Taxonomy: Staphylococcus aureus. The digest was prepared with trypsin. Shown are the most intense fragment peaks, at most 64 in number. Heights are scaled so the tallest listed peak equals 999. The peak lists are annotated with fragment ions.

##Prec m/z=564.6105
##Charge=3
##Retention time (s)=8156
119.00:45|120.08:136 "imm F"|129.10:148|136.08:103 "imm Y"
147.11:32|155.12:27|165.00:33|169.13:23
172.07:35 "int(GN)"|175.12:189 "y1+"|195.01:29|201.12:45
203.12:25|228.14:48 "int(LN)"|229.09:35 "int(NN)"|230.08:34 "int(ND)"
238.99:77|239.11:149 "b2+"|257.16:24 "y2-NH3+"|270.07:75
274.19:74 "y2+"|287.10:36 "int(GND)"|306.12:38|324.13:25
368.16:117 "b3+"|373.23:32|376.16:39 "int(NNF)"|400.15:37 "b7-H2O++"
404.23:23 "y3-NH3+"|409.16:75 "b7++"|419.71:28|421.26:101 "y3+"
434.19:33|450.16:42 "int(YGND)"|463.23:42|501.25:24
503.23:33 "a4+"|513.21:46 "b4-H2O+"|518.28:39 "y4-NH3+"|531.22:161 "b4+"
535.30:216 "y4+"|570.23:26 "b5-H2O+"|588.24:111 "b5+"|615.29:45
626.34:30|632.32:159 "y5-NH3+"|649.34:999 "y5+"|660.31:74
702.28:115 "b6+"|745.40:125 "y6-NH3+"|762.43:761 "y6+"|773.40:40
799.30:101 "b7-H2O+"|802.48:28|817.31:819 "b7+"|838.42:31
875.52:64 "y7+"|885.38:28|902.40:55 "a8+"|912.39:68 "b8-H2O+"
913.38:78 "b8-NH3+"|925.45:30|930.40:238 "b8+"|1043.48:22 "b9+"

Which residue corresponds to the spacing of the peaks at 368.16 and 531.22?
Gap of 163.06 observed, consistent with residue mass 163.06 for tyrosine (Y).

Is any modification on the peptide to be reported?
No, there is none to report.

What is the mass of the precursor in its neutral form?
A neutral mass of 1690.810 Da follows from (m/z − 1.00728) × 3.

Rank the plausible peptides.
HTEYGNDLLNNFVR
Conf.: 0.99

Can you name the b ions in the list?
b2, b3, b4, b5, b6, b7, b8 and b9.

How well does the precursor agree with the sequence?
That is an error of +2.0 ppm, since the calculated m/z is 564.6094.